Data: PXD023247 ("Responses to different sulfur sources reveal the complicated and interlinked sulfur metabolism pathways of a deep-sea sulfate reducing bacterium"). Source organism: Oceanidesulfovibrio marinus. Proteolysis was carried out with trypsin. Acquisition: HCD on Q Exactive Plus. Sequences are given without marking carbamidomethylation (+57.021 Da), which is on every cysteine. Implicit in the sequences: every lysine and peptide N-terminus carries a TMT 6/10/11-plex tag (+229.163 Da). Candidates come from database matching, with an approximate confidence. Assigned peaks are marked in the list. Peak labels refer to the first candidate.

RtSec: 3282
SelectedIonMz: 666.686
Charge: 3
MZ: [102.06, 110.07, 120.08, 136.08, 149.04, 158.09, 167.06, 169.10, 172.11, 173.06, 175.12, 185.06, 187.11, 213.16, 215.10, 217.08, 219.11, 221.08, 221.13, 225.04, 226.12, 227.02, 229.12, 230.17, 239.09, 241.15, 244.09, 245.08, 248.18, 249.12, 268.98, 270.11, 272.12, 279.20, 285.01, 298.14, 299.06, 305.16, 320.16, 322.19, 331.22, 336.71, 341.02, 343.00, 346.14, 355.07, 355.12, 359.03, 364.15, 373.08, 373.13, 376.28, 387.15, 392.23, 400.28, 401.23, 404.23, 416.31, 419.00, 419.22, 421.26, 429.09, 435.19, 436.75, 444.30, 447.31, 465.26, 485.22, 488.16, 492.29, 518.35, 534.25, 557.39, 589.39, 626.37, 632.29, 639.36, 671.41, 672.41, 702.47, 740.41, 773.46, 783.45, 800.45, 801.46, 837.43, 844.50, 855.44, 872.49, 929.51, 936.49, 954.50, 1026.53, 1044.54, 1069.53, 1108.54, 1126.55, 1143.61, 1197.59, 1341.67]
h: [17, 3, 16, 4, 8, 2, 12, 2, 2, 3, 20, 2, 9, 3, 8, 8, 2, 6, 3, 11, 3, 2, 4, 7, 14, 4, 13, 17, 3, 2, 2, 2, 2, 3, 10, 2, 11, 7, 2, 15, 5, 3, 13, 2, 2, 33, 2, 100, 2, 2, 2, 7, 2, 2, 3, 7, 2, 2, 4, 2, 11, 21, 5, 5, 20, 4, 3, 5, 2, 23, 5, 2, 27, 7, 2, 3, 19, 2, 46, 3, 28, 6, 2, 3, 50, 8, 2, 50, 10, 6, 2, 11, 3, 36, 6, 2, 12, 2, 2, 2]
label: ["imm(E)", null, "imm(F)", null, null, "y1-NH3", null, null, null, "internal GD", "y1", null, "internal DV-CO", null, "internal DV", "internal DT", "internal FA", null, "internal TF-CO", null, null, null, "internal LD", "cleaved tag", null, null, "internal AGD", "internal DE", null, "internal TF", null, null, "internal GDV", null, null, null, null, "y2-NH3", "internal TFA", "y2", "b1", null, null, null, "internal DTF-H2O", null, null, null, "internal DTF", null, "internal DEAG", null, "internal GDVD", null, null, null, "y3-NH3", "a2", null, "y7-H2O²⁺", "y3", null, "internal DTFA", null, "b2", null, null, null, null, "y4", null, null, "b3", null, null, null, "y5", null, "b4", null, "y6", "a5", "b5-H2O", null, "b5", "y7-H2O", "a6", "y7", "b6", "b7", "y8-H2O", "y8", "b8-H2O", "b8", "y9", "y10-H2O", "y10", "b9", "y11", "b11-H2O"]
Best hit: TLLDEAGDVDTFAVFR, almost certain, 99%
Formula: C87[13C]4H141N20[15N]O29
Share of listed intensity explained: 62%
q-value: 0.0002
From protein: AAA family ATPase (DQK91_01660, A0A6P1ZLI4)
Position in protein: 131-146
Species: Oceanidesulfovibrio marinus